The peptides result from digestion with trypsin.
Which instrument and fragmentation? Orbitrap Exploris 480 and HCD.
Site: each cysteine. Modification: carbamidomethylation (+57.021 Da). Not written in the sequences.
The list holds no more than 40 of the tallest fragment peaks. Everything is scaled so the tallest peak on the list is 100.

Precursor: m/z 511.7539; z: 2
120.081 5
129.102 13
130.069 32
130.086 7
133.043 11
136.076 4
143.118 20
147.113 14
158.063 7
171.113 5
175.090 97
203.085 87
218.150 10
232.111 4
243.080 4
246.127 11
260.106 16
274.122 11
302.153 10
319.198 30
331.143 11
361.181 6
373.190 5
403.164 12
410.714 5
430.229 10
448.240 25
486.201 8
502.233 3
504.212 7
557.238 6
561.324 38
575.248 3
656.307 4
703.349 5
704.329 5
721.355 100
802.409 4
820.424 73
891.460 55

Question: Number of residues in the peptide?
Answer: The peptide is 9 residues long.

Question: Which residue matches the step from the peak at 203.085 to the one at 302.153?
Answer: Gap of 99.068 observed, consistent with residue mass 99.068 for valine (V).

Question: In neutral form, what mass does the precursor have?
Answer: The calculation (m/z − 1.00728) × 2 returns 1021.493 Da.

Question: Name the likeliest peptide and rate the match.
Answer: MAVCIETAK - 99%

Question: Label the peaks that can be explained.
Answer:
  721.355 y6
  175.090 a2
  203.085 b2
  820.424 y7
  891.460 y8
  561.324 y5
  319.198 y3
  448.240 y4
  143.118 internal AV-CO
  260.106 internal VC
  147.113 y1
  129.102 y1-H2O
  403.164 internal CIE
  274.122 internal CI
  133.043 immonium C(cam)
  331.143 internal AVC
  246.127 internal CI-CO
  302.153 b3
  218.150 y2
  430.229 y4-H2O
  504.212 internal CIET
  130.086 y1-NH3
  361.181 y6++
  171.113 internal AV
  373.190 internal VCI
  410.714 y7++
  703.349 y6-H2O
  704.329 y6-NH3
  232.111 internal VC-CO
  802.409 y7-H2O
  502.233 internal VCIE

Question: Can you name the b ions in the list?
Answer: b2 and b3.